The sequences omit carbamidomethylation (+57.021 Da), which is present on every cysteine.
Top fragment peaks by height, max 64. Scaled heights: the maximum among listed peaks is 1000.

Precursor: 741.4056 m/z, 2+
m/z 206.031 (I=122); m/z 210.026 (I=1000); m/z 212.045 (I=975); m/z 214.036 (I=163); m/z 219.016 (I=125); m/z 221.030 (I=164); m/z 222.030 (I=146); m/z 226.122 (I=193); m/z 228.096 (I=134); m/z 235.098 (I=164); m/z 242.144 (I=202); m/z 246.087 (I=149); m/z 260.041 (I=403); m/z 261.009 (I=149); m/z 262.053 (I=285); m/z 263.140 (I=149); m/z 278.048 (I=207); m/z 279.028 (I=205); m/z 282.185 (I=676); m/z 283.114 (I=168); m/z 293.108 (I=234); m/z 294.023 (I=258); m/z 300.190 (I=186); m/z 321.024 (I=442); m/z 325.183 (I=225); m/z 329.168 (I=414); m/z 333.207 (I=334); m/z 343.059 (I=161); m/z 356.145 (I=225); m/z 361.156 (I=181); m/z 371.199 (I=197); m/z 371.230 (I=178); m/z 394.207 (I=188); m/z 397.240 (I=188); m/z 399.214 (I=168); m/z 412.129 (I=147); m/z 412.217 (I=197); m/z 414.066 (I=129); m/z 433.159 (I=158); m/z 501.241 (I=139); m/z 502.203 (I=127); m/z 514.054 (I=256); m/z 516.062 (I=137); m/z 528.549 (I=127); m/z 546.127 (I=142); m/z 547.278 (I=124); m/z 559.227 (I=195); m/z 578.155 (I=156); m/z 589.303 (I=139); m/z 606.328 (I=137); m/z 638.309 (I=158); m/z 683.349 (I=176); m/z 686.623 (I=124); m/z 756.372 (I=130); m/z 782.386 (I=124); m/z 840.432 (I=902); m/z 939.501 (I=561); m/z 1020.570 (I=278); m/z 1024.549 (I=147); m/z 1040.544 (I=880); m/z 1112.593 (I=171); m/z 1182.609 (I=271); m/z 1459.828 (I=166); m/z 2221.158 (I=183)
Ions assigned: {"606.328": "y5", "840.432": "y7", "939.501": "y8", "1040.544": "y9", "1182.609": "y11", "300.190": "b3", "371.230": "b4", "589.303": "y5-NH3", "282.185": "b3-H2O"}
Suggested sequence: LSVAATVSFSQLMK
Certainty: 0.90
Lower-ranked matches: nothing close
Mods: none
Chemical formula: C66H112N16O20S
Precursor error: +0.5 ppm
Intensity explained: 25%
Cleavages seen: 6 of 13
Precursor neutral mass: 1480.797 Da

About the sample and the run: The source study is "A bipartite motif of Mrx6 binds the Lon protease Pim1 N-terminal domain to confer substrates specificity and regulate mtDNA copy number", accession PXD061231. This one is from Saccharomyces cerevisiae. Experimental condition: material: mitochondria. Digest: trypsin. Instrument: impact II. Fragment m/z values are singly charged equivalents where a charge could be assigned, and as recorded otherwise.